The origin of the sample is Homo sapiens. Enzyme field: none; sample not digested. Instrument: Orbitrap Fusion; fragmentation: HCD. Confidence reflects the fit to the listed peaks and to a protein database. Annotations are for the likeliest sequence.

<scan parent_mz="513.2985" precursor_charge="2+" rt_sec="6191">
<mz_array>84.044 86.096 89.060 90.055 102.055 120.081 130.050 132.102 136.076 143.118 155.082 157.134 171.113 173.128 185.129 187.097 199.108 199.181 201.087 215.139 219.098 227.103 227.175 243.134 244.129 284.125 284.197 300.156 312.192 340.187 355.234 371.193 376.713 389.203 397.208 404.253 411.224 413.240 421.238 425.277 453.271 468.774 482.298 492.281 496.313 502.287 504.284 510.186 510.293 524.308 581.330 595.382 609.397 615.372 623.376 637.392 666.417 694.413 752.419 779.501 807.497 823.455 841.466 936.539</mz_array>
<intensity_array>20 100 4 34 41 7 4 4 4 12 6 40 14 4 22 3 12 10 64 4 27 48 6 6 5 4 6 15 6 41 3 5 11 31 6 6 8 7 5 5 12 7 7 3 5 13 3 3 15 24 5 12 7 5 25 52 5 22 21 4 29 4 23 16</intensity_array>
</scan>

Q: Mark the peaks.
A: 86.096 (imm(L/I)), 201.087 (y2-H2O), 637.392 (b6), 227.103 (int(PE)), 102.055 (imm(E)), 340.187 (int(LPE)), 157.134 (a2), 90.055 (y1), 389.203 (y4), 807.497 (b8), 219.098 (y2), 623.376 (int(PELLGL)), 524.308 (b5), 841.466 (y8), 185.129 (b2), 694.413 (b7), 84.044 (imm(E-H2O)), 936.539 (b9), 510.293 (int(PELLG)), 300.156 (int(GLE)), 171.113 (int(LG)), 502.287 (y5), 199.108 (int(PE-CO)), 453.271 (int(LPEL)), 143.118 (int(LG-CO)), 199.181 (int(LL-CO)), 411.224 (b4), 413.240 (int(ELLG)), 609.397 (a6), 243.134 (int(EL)), 284.197 (int(LLG)), 227.175 (int(LL)), 666.417 (a7), 496.313 (a5), 371.193 (y4-H2O), 615.372 (y6), 823.455 (y8-H2O), 215.139 (int(EL-CO)), 779.501 (a8)

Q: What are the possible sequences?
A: ALPELLGLEA
Confidence in the match: very strong
Other candidates: n/a

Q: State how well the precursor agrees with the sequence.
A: The theoretical value, m/z 513.2975, yields a relative error of +1.9 ppm.

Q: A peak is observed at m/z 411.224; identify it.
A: m/z 411.224 is assigned as b4, that is, the first 4 residues (ALPE), charge 1+.